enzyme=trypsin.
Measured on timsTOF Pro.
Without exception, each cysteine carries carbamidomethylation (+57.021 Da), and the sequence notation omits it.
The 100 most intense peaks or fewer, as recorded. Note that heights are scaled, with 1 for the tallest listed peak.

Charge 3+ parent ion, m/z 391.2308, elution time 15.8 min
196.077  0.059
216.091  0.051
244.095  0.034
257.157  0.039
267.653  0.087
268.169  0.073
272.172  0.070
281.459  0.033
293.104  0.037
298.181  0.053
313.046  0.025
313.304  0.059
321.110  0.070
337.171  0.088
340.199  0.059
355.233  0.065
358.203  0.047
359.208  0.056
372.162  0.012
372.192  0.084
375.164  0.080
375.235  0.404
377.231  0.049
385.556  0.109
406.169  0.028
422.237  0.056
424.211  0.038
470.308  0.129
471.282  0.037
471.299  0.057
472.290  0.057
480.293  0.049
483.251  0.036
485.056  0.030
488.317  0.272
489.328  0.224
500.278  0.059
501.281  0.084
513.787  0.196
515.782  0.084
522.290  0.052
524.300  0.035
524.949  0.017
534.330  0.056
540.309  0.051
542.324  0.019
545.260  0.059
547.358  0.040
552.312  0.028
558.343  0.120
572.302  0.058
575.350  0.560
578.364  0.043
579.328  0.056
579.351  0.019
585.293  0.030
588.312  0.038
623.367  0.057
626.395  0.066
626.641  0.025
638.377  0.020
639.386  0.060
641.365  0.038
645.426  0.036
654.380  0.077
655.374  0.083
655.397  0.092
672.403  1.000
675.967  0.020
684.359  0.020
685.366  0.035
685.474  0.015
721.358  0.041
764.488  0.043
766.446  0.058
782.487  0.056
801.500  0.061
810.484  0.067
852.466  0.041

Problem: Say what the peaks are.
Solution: y3 +SLR 375.24, y4 +L 488.32, y5 +S 575.35, y6 +P 672.40, y9(2+) +QDK 522.29, b2 +KQ 257.16, b3 +D 372.19, b4 +K 500.28, b6 +PS 684.36, y3-NH3 358.20, y4-H2O 470.31, y4-NH3 471.30, y6-H2O 654.38, y6-NH3 655.37, y7-H2O 782.49, y9-NH3(2+) 513.79, b4-NH3 483.25, b5-H2O 579.33, a4 472.29, precursor-NH3(3+) 385.56

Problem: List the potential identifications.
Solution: KQDKPSLSLR
ID confidence: firm